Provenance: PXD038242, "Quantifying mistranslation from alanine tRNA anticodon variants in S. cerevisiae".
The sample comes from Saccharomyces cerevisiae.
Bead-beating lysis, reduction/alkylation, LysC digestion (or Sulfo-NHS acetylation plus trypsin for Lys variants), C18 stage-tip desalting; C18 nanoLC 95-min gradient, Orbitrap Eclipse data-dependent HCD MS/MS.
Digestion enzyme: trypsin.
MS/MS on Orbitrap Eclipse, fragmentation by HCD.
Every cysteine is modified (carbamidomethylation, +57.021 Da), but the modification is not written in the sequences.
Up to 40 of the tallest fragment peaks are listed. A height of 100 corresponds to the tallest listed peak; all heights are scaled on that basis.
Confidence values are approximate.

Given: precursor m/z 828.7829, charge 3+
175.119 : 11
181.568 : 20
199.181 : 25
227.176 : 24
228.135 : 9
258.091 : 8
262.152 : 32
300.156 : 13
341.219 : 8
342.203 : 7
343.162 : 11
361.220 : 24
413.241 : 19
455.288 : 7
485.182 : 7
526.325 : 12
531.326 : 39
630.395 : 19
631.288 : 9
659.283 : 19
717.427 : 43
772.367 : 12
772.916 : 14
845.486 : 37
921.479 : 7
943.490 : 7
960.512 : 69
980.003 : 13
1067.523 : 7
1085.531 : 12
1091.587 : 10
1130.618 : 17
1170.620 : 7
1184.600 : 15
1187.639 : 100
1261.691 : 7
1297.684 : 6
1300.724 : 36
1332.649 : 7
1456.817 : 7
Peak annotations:
175.119  y1
199.181  a2
227.176  b2
228.135  internal-GK[Acetyl]
258.091  internal-PC
262.152  y2
300.156  internal-LDA
341.219  internal-IGK[Acetyl]
342.203  internal-LLD
343.162  internal-GK[Acetyl]D
361.220  y3
413.241  internal-LLDA
455.288  b4
526.325  b5
531.326  y4
630.395  y5
717.427  y6
845.486  y7
943.490  y8-NH3
960.512  y8
980.003  y18++
1067.523  b11-H2O
1085.531  b11
1130.618  y9
1170.620  y10-NH3
1184.600  b12
1187.639  y10
1297.684  b13
1300.724  y11
1456.817  y13
Proposed sequence: ILLDAPCSGTGVIGK[Acetyl]DQSVK[Acetyl]VSR - 90%
Mods: acetylation on K15 and acetylation on K20
Chemical formula: C106H182N30O36S
Error: +8.6 ppm
Cleavages seen: 16 of 22
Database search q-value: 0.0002
Measured neutral mass: 2483.327 Da
Residues whose order the peaks leave open: L3-D4, P6-T10